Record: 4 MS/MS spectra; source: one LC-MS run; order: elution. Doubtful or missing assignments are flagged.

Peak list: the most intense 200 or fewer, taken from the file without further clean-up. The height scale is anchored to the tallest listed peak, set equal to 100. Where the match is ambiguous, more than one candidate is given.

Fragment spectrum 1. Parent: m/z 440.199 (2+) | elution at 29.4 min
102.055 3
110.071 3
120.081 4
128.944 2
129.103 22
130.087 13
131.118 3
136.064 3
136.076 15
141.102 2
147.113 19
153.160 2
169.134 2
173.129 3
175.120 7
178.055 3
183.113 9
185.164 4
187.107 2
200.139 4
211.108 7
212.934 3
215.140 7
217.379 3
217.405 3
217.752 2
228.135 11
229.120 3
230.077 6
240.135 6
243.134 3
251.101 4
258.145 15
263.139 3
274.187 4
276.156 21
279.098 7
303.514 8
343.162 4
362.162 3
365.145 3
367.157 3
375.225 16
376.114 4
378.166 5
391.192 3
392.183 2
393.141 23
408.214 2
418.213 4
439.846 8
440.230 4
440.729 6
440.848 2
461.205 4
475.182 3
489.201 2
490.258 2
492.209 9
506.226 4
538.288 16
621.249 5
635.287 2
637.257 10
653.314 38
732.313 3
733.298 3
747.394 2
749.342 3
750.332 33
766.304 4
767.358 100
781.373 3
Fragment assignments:
175.12	y1 +R
391.19	y3 +TD
506.23	y4 +D
637.26	y5 +M
766.30	y6 +E
243.13	b2 +LE
489.20	b4 +MD
215.14	a2
461.21	a4
102.06	immonium E
Best hit: LEMDTDR (favoured, 70%)
Looks chimeric with: INDYVEK [z=2] - y1 147.11, b2 228.14, y2 276.16, b3 343.16, y3 375.23, y4 538.29, y5 653.31, y6 767.36

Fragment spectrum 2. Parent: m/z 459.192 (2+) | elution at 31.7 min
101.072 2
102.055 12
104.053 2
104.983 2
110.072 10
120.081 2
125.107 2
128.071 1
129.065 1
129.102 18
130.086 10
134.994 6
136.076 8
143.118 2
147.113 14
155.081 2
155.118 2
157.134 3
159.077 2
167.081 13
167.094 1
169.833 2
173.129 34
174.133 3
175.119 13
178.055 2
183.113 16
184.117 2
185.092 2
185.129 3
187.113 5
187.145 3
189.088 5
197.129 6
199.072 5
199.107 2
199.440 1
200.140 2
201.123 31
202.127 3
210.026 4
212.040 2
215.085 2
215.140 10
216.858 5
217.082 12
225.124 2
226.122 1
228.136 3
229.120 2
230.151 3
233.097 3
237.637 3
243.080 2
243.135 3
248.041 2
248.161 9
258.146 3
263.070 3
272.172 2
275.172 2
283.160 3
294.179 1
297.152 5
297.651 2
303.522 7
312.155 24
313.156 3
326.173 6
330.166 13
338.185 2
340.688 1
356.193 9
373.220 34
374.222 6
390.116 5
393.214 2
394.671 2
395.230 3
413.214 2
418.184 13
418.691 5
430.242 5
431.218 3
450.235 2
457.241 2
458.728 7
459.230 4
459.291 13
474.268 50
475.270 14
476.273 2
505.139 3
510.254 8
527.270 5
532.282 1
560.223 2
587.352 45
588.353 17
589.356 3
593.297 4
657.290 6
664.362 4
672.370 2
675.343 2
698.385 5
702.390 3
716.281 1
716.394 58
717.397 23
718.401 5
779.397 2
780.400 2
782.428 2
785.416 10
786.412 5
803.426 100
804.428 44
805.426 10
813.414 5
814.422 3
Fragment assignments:
147.11	y1 +K
248.16	y2 +T
395.23	y3 +F
510.25	y4 +D
657.29	y5 +M[+15.9949]
394.67	y6 2+ +M
129.10	y1-H2O
130.09	y1-NH3
230.15	y2-H2O
593.30	y5-CH4SO
243.08	b2-H2O
390.12	b3-H2O
505.14	b4-H2O
102.06	a1
233.10	a2
104.05	immonium M
120.08	immonium F
Best hit: EMM[+15.9949]DFTK (probable, 90%)
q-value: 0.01

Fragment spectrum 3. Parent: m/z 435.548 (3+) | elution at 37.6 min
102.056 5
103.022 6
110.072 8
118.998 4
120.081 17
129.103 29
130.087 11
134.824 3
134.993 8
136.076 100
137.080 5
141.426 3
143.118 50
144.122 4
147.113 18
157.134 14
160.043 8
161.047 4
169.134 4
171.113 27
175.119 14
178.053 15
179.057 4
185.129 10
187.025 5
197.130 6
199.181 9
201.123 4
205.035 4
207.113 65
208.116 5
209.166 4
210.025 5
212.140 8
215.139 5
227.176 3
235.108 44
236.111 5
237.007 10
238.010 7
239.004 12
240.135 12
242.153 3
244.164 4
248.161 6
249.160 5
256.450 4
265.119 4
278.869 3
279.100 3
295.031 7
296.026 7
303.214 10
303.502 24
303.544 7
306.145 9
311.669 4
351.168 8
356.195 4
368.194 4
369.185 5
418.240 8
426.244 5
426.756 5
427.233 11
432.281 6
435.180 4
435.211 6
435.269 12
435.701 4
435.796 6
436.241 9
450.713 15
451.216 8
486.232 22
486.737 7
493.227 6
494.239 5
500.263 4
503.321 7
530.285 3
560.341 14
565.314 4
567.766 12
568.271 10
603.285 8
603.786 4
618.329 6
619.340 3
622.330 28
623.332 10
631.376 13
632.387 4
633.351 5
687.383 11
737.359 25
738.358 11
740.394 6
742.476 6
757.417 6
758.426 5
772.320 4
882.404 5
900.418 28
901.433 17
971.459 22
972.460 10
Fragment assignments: no ion series assigned
Best hit: unknown

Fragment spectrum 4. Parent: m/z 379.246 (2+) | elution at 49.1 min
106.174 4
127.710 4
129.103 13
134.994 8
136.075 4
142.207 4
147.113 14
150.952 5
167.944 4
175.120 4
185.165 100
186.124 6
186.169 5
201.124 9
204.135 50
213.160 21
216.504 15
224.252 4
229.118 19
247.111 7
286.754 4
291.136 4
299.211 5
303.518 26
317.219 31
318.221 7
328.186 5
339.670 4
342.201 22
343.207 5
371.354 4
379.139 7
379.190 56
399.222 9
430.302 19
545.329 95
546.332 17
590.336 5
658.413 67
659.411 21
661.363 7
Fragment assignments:
147.11	y1 +K
204.14	y2 +G
317.22	y3 +L
430.30	y4 +L
545.33	y5 +D
658.41	y6 +L
213.16	b2 +VL
328.19	b3 +D
129.10	y1-H2O
186.12	y2-H2O
299.21	y3-H2O
185.17	a2
201.12	internal-LD-CO
229.12	internal-LD
342.20	internal-LDL
399.22	internal-DLLG
186.17	a2 isotope
318.22	y3 isotope
343.21	internal-LDL isotope
546.33	y5 isotope
659.41	y6 isotope
Best hit: VLDLLGK (probable, 95%)
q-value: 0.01

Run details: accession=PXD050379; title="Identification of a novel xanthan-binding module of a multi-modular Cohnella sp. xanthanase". The sample was prepared from Cohnella sp. Experimental condition: strain: 56 VKM B-36720; genome: JAZDQE000000000; material: culture supernatant (secretome); extract: in-gel tryptic digest. Protease used: trypsin. Run on Q Exactive HF, fragmented with HCD.